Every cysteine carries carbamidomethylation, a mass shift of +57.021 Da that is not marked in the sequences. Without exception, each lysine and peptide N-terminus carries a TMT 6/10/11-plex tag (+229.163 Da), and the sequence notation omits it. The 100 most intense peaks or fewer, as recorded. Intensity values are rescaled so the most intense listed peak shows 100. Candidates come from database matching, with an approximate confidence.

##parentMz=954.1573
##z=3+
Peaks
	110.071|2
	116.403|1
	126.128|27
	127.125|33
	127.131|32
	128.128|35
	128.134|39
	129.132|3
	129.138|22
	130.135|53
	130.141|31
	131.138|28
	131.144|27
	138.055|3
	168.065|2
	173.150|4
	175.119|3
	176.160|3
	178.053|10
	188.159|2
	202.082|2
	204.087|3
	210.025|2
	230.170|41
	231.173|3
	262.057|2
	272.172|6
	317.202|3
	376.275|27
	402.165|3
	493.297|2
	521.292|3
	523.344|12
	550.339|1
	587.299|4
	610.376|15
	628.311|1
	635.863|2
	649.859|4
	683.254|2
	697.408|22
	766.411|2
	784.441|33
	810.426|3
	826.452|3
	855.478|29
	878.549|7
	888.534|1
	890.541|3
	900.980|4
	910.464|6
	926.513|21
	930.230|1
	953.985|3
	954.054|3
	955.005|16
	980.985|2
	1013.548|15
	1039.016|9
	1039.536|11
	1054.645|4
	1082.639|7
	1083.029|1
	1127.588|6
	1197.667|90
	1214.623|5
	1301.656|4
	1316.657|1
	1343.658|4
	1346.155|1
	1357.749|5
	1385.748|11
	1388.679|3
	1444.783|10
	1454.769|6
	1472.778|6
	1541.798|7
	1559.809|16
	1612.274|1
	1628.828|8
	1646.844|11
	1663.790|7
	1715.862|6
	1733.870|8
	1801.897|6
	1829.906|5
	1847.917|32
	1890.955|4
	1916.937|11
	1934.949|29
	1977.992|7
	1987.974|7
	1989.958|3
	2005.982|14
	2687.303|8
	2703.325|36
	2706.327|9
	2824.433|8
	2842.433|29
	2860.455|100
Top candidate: SGFKGFDTSSSSSNSAASSSFK [confident, 99%]
Modified residues: only the fixed ones
Elemental formula: C115[13C]12H197N28[15N]3O43
Backbone bonds with an ion: 19 of 21
Protein match: Nuclear pore complex protein Nup153 (NUP153, P49790)
Assigned peaks: 376.275 y1, 523.344 y2, 610.376 y3, 697.408 y4, 784.441 y5, 855.478 y6, 926.513 y7, 1013.548 y8, 1127.588 y9, 1214.623 y10, 1301.656 y11, 1388.679 y12, 1663.790 y15, 317.202 b1, 521.292 b3, 878.549 b4, 1082.639 b6, 1197.667 b7, 649.859 b8++, 1385.748 b9, 1472.778 b10, 1559.809 b11, 1646.844 b12, 1733.870 b13, 1847.917 b14, 1934.949 b15, 2005.982 b16, 1039.016 b17++, 1454.769 b10-H2O, 1541.798 b11-H2O, 1628.828 b12-H2O, 1715.862 b13-H2O, 1829.906 b14-H2O, 1916.937 b15-H2O, 1987.974 b16-H2O, 493.297 a3, 1054.645 a6, 1357.749 a9, 1444.783 a10, 1977.992 a16, 2860.455 p, 202.082 int(SN), 230.170 intact tag, 126.128 tag reporter, 127.125 tag reporter, 127.131 tag reporter, 128.128 tag reporter, 128.134 tag reporter, 129.132 tag reporter, 129.138 tag reporter, 130.135 tag reporter, 130.141 tag reporter, 131.138 tag reporter, 131.144 tag reporter, 231.173 intact tag isotope

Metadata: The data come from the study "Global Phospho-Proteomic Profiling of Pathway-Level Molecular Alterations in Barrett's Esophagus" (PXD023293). The sample analysed here came from Homo sapiens. Sample conditions: material: esophageal biopsy; multiplexed: Barrett's esophagus, paired adjacent normal and non-Barrett's control biopsies. Protease for the digest: trypsin. Which instrument? Q Exactive HF-X. Note that fragments of known charge are reported as if singly charged.